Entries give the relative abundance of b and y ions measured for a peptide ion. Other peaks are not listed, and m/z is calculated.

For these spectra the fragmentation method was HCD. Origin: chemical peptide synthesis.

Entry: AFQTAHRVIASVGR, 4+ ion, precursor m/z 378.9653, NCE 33
166.1080	3	y3^2+
175.1190	18	y1
209.6241	1	y4^2+
219.1128	6	b2
232.1404	30	y2
331.2088	15	y3
332.2017	8	y9^3+
355.8807	1	y10^3+
389.5633	1	y11^3+
406.7117	8	b7^2+
418.2408	33	y4
429.2694	17	y8^2+
448.2191	1	b4
456.2459	6	b8^2+
481.2723	2	y13^3+
489.2780	56	y5
497.7989	32	y9^2+
512.7880	4	b9^2+
533.3174	47	y10^2+
548.3065	3	b10^2+
583.8412	100	y11^2+
602.3621	18	y6
647.8705	24	y12^2+
701.4304	14	y7
812.4162	1	b7

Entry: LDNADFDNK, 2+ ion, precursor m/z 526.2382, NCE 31
147.1128	38	y1
229.1183	71	b2
261.1557	47	y2
343.1612	28	b3
376.1827	22	y3
414.1983	10	b4
523.2511	46	y4
638.2780	55	y5
709.3151	46	y6
823.3581	100	y7
938.3850	93	y8

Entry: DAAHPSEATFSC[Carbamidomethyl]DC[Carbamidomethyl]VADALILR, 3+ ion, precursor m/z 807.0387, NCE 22
175.1190	12	y1
288.2030	24	y2
395.1674	4	b4
401.2871	23	y3
514.2276	2	b10^2+
514.3712	15	y4
515.7893	4	y9^2+
557.7437	12	b11^2+
585.4083	10	y5
637.7590	2	b12^2+
653.3181	14	y11^2+
695.2724	18	b13^2+
696.8342	18	y12^2+
700.4352	37	y6
708.2947	3	b7
770.3683	9	y13^2+
771.4723	100	y7
775.2877	30	b14^2+
779.3318	35	b8
824.8220	28	b15^2+
860.3405	14	b16^2+
870.5407	26	y8
880.3795	11	b9
917.8540	11	b17^2+
953.3726	16	b18^2+
1009.9146	20	b19^2+
1027.4480	25	b10
1030.5714	18	y9
1066.4567	10	b20^2+
1114.4800	13	b11
1122.9987	3	b21^2+
1145.5983	19	y10
1274.5106	2	b12
1305.6290	7	y11
1389.5376	6	b13
1392.6610	8	y12

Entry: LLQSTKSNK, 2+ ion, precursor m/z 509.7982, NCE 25
147.1128	100	y1
227.1754	32	b2
261.1557	10	y2
396.7141	45	y7^2+
453.2562	25	y8^2+
664.3624	46	y6
792.4210	58	y7